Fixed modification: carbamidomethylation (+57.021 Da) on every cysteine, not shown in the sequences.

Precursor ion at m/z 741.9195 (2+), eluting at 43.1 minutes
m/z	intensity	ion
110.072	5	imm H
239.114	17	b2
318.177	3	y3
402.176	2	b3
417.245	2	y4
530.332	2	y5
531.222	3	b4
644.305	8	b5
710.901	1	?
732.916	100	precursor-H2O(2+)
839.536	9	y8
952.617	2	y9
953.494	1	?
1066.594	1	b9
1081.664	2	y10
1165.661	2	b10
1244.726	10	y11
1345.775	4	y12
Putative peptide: HTYEIPLVLVGNK (prob. 99%)
Share of listed intensity explained: 98%; Backbone bonds with an ion: 8 of 12; Measured neutral mass: 1481.824 Da; Residues whose order the peaks leave open: P6-V8, G11-K13

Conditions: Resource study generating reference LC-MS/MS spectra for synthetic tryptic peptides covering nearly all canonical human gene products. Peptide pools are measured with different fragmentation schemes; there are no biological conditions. Sample details: run type: standard. Frag. method: HCD. Material: synthetic peptides.